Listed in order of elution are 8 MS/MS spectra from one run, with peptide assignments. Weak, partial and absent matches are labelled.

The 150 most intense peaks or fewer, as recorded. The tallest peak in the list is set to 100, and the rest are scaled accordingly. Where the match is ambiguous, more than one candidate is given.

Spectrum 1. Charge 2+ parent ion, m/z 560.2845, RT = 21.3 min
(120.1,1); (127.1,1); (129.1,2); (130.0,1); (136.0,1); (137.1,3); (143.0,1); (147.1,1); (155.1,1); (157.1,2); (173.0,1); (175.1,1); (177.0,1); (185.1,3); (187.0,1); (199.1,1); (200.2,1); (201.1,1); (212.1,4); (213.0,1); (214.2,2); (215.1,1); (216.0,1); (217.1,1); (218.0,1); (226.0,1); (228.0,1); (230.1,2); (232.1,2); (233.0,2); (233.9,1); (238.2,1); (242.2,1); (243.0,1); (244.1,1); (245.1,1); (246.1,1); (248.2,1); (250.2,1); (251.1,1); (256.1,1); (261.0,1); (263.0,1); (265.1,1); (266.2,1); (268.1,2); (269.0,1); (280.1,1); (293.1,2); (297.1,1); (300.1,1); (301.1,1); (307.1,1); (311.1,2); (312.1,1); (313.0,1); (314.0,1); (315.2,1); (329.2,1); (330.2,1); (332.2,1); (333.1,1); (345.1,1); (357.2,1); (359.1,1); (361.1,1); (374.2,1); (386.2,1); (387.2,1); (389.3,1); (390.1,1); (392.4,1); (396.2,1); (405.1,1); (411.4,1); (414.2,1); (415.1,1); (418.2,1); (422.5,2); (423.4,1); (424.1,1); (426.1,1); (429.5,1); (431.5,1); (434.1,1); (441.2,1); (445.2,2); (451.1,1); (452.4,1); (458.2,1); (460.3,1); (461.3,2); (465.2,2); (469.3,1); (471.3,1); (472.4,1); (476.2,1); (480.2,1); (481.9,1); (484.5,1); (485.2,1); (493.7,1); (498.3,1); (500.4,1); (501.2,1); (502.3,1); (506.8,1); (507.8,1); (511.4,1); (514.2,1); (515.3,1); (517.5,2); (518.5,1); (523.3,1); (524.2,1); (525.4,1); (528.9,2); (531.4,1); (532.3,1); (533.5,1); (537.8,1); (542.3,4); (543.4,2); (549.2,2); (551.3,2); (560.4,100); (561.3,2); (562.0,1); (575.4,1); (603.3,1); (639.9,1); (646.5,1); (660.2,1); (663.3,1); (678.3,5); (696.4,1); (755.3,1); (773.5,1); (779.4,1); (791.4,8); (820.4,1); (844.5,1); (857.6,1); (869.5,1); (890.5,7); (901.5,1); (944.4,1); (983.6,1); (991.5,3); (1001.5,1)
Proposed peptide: [Carbamidomethyl]-ATVLESEGTR [probable]
Calculated monoisotopic mass: 1118.5568 Da | Error: -2.1 ppm | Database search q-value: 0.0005 | Organism: Homo sapiens | Precursor neutral mass: 1118.554 Da
Matched peaks: 129.1 = b1 | 175.1 = y1 | 212.1 = b2-H2O | 230.1 = b2 | 315.2 = y3-H2O | 329.2 = b3 | 333.1 = y3 | 445.2 = y4-NH3 | 531.4 = y5-H2O | 549.2 = y5 | 551.3 = precursor-H2O²⁺ | 678.3 = y6 | 791.4 = y7 | 844.5 = b8 | 890.5 = y8 | 991.5 = y9

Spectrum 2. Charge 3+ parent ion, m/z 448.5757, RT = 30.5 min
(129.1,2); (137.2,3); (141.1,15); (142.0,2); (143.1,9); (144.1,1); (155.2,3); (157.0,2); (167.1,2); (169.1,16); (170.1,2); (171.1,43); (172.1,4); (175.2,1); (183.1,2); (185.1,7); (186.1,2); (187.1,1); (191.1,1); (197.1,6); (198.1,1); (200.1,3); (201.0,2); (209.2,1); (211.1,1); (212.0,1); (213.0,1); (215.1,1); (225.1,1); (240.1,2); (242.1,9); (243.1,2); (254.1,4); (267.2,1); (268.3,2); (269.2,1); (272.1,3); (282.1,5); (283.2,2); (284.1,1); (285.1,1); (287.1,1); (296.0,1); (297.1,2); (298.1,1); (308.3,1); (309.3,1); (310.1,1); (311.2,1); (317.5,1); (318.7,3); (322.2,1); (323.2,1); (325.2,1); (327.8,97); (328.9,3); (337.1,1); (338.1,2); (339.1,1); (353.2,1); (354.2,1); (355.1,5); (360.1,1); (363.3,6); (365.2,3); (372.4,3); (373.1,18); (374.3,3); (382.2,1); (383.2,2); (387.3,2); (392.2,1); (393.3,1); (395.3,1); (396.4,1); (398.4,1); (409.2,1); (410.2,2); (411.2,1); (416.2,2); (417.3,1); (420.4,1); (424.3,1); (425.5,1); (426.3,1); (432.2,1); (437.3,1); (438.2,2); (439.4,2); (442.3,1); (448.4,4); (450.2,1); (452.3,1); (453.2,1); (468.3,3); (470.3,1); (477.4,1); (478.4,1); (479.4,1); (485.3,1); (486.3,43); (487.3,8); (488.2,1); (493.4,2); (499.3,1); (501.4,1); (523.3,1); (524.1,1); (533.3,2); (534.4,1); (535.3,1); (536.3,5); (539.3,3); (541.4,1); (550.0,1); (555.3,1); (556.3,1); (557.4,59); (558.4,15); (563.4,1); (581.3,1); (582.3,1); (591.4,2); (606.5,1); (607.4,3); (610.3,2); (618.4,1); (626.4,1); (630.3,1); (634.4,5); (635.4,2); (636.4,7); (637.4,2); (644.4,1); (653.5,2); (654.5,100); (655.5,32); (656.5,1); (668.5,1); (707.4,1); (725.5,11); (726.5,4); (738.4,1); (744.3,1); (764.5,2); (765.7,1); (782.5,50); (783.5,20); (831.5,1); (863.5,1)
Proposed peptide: NLDGISHAPNAVK[Label:13C(6)15N(2)] [probable]
Calculated monoisotopic mass: 1342.7085 Da | Error: -2.4 ppm | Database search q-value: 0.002 | Organism: Homo sapiens | Precursor neutral mass: 1342.705 Da
Matched peaks: 137.2 = y1-H2O | 155.2 = y1 | 200.1 = a2 | 254.1 = y2 | 373.1 = y11³⁺ or y7²⁺ | 383.2 = b4-NH3 | 416.2 = y8²⁺ | 439.4 = y4 | 536.3 = y5 | 607.4 = y6

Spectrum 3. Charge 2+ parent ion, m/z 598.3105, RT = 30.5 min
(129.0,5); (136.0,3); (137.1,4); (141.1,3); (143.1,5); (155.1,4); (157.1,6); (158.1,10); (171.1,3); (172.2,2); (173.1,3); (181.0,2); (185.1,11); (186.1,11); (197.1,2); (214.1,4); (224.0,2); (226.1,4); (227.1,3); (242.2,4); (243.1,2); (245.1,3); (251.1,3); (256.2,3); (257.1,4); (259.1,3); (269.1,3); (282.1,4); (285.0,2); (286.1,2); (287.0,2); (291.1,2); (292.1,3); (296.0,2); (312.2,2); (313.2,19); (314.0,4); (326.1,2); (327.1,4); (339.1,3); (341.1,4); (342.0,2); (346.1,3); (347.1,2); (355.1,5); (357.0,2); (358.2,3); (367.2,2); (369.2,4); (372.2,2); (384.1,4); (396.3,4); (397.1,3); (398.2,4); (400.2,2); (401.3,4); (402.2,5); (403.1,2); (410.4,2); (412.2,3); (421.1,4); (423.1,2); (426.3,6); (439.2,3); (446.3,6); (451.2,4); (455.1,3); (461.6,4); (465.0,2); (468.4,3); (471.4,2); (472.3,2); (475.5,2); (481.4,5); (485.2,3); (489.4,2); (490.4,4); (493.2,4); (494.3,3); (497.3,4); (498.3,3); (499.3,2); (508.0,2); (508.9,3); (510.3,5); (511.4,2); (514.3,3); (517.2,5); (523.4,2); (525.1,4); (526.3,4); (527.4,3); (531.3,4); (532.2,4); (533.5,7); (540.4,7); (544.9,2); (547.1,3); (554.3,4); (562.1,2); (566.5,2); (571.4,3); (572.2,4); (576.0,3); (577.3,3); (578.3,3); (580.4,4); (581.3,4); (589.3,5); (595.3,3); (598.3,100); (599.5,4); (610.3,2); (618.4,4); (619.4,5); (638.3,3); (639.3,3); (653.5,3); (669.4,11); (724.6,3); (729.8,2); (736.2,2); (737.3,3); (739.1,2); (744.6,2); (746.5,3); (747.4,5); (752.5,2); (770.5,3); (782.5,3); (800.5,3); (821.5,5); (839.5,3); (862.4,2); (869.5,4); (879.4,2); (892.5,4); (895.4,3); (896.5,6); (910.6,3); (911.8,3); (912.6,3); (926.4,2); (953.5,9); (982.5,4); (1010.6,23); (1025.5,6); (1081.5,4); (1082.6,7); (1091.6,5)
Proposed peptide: NAGGGGLENALSK[Label:13C(6)15N(2)] [confident]
Calculated monoisotopic mass: 1194.6084 Da | Error: -1.6 ppm | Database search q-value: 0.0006 | Organism: Homo sapiens | Precursor neutral mass: 1194.606 Da
Matched peaks: 155.1 = y1 | 158.1 = a2 | 186.1 = b2 | 226.1 = b3-NH3 | 242.2 = y2 | 282.1 = b4-H2O | 426.3 = y4 | 523.4 = y5-NH3 | 540.4 = y5 | 589.3 = precursor-H2O²⁺ | 638.3 = b8-H2O | 669.4 = y6 | 770.5 = b9 | 782.5 = y7 | 839.5 = y8 | 896.5 = y9 | 953.5 = y10 | 1010.6 = y11 | 1081.5 = y12

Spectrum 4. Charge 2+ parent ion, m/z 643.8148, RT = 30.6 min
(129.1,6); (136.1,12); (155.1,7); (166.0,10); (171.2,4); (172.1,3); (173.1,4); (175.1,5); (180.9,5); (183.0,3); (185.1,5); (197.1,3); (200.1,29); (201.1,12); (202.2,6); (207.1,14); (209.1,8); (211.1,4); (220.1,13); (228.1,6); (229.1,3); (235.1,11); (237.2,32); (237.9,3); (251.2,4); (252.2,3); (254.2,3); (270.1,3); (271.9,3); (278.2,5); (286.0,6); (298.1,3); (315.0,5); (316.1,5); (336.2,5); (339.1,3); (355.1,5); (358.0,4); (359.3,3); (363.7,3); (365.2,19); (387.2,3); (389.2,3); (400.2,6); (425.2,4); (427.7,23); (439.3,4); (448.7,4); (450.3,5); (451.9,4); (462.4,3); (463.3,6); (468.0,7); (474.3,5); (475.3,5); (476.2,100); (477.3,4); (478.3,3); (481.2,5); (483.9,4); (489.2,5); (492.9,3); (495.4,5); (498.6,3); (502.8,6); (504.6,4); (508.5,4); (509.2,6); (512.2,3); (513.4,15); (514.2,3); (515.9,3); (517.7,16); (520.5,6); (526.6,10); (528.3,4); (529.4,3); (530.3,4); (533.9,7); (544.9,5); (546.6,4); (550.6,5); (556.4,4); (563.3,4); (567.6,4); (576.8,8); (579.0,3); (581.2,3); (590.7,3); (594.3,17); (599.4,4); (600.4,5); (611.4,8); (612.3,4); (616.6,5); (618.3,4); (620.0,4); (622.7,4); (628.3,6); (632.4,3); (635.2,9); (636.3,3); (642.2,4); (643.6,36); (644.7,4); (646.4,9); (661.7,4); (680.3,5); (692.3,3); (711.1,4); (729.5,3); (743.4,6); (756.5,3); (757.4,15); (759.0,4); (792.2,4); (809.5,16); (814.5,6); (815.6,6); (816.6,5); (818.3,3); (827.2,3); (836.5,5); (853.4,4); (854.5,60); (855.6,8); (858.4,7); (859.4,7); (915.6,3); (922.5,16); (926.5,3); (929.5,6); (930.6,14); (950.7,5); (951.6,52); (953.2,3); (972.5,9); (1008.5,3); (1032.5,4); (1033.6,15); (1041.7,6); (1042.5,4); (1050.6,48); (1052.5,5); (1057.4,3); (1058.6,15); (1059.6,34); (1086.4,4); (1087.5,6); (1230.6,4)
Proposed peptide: AYTPPEDLQSR[Label:13C(6)15N(4)] [confident]
Calculated monoisotopic mass: 1285.6178 Da | Error: -2.1 ppm | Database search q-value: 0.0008 | Organism: Homo sapiens | Precursor neutral mass: 1285.615 Da
Matched peaks: 136.1 = imm(Y) | 185.1 = y1 | 207.1 = a2 | 235.1 = b2 | 336.2 = b3 | 400.2 = y3 | 427.7 = y7²⁺ | 476.2 = y8²⁺ | 513.4 = y4 | 514.2 = y4 13C | 530.3 = b5 | 635.2 = precursor-H2O²⁺ | 756.5 = b7-H2O | 757.4 = y6 | 836.5 = y7-H2O | 854.5 = y7 | 855.6 = y7 13C | 951.6 = y8 | 1052.5 = y9

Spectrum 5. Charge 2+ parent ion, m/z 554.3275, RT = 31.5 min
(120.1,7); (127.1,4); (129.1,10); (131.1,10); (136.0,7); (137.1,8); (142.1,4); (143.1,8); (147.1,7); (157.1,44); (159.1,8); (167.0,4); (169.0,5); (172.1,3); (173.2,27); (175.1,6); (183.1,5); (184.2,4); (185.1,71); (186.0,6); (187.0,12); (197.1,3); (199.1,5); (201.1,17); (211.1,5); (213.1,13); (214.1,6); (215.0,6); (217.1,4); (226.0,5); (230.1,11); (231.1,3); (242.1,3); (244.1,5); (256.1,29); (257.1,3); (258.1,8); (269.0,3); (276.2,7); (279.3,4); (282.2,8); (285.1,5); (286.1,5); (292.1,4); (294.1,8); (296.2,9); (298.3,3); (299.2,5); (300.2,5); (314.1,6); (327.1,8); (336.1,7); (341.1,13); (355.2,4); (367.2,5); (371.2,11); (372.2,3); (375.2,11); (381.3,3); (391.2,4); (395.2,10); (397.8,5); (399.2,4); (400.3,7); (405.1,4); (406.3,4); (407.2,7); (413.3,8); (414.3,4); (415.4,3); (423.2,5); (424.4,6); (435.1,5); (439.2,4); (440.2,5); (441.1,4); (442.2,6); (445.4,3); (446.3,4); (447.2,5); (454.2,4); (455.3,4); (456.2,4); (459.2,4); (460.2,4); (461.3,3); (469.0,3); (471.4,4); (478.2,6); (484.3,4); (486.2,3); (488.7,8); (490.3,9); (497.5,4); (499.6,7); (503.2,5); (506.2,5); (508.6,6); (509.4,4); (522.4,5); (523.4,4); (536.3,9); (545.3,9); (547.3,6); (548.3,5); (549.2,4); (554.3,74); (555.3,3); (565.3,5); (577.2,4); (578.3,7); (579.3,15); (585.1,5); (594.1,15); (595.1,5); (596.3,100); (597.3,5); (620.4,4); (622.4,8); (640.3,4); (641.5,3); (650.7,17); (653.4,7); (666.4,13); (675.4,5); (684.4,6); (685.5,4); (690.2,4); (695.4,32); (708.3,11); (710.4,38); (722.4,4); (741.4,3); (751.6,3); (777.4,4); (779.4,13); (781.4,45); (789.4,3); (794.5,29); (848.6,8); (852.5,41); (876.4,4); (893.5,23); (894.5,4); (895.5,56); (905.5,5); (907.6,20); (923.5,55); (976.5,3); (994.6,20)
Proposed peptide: IVTVVPQDTK[Label:13C(6)15N(2)] [confident]
Calculated monoisotopic mass: 1106.6427 Da | Error: -2.0 ppm | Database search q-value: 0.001 | Organism: Homo sapiens | Precursor neutral mass: 1106.640 Da
Matched peaks: 137.1 = y1-H2O | 185.1 = a2 | 213.1 = b2 | 256.1 = y2 | 296.2 = b3-H2O | 314.1 = b3 | 371.2 = y3 | 372.2 = y3 13C | 395.2 = b4-H2O | 413.3 = b4 | 545.3 = precursor-H2O²⁺ | 578.3 = y5-H2O | 579.3 = y5-NH3 | 596.3 = y5 | 597.3 = y5 13C | 695.4 = y6 | 794.5 = y7 | 852.5 = b8 | 895.5 = y8 | 994.6 = y9

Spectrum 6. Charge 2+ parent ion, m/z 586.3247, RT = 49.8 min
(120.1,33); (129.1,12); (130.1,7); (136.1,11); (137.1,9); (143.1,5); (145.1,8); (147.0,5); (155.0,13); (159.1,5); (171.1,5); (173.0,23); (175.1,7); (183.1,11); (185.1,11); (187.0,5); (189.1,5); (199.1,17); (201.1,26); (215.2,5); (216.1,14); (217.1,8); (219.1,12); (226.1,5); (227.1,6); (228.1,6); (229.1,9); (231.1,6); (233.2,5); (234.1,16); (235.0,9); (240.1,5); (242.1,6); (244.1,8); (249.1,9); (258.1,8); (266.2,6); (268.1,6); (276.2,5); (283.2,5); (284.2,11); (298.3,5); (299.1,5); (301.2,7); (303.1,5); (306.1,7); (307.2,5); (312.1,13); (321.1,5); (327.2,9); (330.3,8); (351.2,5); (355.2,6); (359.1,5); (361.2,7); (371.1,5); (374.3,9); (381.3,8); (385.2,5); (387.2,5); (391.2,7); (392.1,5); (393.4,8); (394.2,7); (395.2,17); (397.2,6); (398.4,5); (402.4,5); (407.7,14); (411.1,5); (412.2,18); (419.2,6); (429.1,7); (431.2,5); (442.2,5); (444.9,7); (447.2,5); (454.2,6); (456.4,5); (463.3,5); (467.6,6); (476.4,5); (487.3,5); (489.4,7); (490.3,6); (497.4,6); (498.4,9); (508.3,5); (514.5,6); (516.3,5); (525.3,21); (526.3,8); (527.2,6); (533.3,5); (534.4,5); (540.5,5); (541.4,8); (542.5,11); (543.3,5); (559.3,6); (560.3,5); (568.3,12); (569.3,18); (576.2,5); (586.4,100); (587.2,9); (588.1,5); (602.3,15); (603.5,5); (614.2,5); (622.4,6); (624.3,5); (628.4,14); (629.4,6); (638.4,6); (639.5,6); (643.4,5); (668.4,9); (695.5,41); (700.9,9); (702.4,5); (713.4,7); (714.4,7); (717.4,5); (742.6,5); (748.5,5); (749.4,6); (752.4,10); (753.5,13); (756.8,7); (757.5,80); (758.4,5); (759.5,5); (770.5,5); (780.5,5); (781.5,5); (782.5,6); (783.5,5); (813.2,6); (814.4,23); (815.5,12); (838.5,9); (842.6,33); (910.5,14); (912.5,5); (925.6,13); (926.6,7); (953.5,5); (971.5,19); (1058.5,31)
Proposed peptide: LSEFGLIQEK[Label:13C(6)15N(2)] [confident]
Calculated monoisotopic mass: 1170.6376 Da | Error: -2.3 ppm | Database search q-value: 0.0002 | Organism: Homo sapiens | Precursor neutral mass: 1170.635 Da
Matched peaks: 120.1 = imm(F) | 155.0 = y1 | 173.0 = a2 | 183.1 = b2-H2O | 201.1 = b2 | 284.2 = y2 | 312.1 = b3-H2O | 395.2 = y3-NH3 | 412.2 = y3 | 508.3 = y4-NH3 | 516.3 = b5-H2O | 525.3 = y4 | 526.3 = y4 13C | 638.4 = y5 | 695.5 = y6 | 842.6 = y7 | 971.5 = y8 | 1058.5 = y9

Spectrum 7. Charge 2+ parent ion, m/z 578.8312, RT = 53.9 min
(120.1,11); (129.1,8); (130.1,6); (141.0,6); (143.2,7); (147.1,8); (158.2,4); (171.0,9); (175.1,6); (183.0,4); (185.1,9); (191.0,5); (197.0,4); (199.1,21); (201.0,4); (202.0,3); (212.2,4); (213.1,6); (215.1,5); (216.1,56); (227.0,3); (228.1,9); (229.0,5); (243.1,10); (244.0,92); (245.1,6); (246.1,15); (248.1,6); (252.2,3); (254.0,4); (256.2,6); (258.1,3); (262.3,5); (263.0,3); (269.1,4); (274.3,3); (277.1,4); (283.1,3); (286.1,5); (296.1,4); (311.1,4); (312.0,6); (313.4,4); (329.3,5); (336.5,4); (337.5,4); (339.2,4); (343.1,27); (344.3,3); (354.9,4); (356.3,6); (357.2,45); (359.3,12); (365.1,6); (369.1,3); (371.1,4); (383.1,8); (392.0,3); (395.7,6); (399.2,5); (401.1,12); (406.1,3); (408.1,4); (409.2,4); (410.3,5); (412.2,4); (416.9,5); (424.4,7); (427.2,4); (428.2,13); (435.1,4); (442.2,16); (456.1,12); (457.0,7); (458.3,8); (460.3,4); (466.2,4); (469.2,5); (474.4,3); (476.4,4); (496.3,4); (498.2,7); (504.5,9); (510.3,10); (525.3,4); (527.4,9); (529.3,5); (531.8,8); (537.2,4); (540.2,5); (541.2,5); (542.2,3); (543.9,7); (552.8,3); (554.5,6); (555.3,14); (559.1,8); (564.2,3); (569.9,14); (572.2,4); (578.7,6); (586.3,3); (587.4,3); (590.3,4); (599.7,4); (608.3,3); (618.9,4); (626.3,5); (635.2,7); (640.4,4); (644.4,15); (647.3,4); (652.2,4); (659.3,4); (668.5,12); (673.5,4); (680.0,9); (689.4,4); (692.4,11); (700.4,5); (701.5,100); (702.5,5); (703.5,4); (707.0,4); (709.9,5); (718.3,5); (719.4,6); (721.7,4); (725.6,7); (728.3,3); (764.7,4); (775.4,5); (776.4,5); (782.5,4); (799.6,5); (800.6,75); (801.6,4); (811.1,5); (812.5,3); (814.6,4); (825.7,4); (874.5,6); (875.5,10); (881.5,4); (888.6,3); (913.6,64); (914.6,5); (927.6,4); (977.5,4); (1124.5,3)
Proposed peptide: [Carbamidomethyl]-GELVGGLDIVK [likely]
Precursor neutral mass: 1155.648 Da
Matched peaks: 129.1 = y1-H2O | 147.1 = y1 | 216.1 = a2 | 228.1 = y2-H2O | 244.0 = b2 | 246.1 = y2 | 339.2 = b3-H2O | 357.2 = b3 | 359.3 = y3 | 401.1 = y8²⁺ | 428.2 = a4 | 456.1 = b4 | 569.9 = precursor-H2O²⁺ | 644.4 = y6 | 701.5 = y7 | 702.5 = y7 13C | 800.6 = y8 | 801.6 = y8 13C | 913.6 = y9 | 914.6 = y9 13C

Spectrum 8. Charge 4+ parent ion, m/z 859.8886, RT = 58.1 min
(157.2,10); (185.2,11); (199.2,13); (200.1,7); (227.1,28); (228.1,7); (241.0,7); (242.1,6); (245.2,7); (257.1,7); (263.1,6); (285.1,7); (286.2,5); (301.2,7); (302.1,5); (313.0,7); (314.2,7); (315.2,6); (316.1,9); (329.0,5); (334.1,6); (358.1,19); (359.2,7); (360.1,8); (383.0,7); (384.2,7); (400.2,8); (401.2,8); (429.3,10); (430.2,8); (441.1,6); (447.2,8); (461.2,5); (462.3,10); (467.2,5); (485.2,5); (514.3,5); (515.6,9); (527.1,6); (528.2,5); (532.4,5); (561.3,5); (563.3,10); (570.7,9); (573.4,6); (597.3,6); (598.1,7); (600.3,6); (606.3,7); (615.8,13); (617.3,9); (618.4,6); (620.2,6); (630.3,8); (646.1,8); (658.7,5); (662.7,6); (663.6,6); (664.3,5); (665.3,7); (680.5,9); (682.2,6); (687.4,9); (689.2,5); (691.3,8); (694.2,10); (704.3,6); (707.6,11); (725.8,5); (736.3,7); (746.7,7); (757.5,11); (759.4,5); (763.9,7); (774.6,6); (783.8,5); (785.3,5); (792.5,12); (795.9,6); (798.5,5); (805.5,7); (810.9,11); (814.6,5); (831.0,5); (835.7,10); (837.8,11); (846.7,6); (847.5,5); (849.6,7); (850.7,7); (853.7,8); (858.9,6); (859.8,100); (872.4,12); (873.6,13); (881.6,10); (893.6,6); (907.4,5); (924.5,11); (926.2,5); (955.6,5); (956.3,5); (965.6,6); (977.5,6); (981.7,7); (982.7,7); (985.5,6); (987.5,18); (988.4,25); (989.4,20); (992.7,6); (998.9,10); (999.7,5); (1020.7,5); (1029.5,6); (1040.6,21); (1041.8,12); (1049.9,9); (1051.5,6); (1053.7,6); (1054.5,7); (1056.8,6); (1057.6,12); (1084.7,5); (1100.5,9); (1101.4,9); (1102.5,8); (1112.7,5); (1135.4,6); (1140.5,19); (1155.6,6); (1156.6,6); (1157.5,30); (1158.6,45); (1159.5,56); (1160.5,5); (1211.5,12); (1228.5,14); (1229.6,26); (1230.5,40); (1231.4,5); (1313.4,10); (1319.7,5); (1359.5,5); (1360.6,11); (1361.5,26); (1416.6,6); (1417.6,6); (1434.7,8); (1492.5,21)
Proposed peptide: LAEEEDLFDSAHPEEGDLDLASESTAHAQSSK[Label:13C(6)15N(2)] [probable]
Calculated monoisotopic mass: 3435.5317 Da | Error: -1.9 ppm | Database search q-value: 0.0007 | Precursor neutral mass: 3435.525 Da
Matched peaks: 185.2 = b2 | 314.2 = b3 | 329.0 = y3 | 665.3 = y6 | 687.4 = b6 | 736.3 = y7 | 792.5 = b14²⁺ or y23³⁺ | 924.5 = y9 | 1040.6 = y20²⁺ | 1140.5 = y11 | 1211.5 = y12

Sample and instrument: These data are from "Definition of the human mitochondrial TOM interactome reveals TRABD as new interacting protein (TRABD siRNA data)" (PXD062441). Sampled organism(s): Homo sapiens. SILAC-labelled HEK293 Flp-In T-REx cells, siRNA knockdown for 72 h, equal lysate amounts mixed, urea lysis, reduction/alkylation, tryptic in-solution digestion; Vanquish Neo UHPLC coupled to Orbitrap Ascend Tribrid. Proteins were digested with trypsin. Peptides were fragmented with HCD and the spectra were recorded on Orbitrap Ascend. Fragment masses are of low resolution, good to about 0.5 m/z.